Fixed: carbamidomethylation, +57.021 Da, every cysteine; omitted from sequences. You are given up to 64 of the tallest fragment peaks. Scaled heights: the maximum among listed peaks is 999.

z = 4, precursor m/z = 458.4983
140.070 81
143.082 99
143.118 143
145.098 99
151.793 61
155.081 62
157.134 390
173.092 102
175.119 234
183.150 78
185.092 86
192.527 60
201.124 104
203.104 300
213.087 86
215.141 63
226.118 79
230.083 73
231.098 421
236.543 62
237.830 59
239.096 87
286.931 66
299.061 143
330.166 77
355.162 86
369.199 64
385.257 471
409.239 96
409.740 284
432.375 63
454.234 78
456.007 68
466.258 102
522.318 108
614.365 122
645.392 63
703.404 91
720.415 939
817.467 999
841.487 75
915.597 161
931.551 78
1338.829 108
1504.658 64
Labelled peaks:
- y1+ +R, 175.119
- y3+ +PI, 385.257
- y4+ +H, 522.318
- y6+ +PT, 720.415
- y7+ +P, 817.467
- y7++, 409.239
- b2+ +AA, 143.082
- b3-H2O+, 226.118
- b4-H2O+, 355.162
- int AT-CO, 145.098
- int AT-H2O, 155.081
- int AT, 173.092
- int TE-CO, 203.104
- int TE-H2O, 213.087
- int TE, 231.098
- int TEV, 330.166
What it could be:
#1 AATEVAQTELPPTHPIR (prob. 0.90)
Modified residues: none | Elemental formula: C80H131N23O26 | Monoisotopic mass: 1829.9636 Da | Precursor mass error: +0.3 ppm | Bonds covered: 6 of 16 | Protein match: 14-3-3 domain-containing protein (BJF96_g4740, A0A444S428) | Protein positions: 153-169 | Measured neutral mass: 1829.964 Da | Stretches of unproven order: T3-L10, P12-T13, P15-I16

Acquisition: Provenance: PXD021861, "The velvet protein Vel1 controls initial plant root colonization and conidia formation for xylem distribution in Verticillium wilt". This one is from Verticillium dahliae JR2. The proteins underwent trypsin digestion. Tandem mass spectra were obtained on Q Exactive HF. The peak lists were processed by MaxQuant, which moves fragments of known charge to their 1+ m/z.